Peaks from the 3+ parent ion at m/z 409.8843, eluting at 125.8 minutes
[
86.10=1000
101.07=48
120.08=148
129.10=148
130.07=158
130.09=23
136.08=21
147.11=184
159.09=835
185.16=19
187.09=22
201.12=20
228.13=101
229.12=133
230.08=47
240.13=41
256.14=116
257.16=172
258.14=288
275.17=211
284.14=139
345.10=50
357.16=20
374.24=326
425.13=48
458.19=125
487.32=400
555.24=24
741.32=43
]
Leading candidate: IDNDPWLVQK 0.99
Chemical formula: C56H86N14O17
Mass error: +1.2 ppm
Intensity explained: 90%
Protein's organism: Pseudomonas putida
Peak identities: y1 (147.11); y2 (275.17); y3 (374.24); y4 (487.32); b2 (229.12); b4 (458.19); b5 (555.24); b6 (741.32); y1-H2O (129.10); y1-NH3 (130.09); y2-H2O (257.16); y2-NH3 (258.14); a2 (201.12); VQ internal (228.13); DN internal (230.08); PW-CO internal (256.14); PW internal (284.14); DND internal (345.10); imm L/I (86.10); imm Q (101.07); imm W (159.09)

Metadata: The sample analysed here came from Pseudomonas putida KT2440. The sample: strain: PaW85 (KT2440 isogenic); material: whole cells; genotype: truA deletion; medium: M9 glucose + casamino acids; time: mid-log phase. Digest: trypsin. MS instrument: LTQ Orbitrap XL.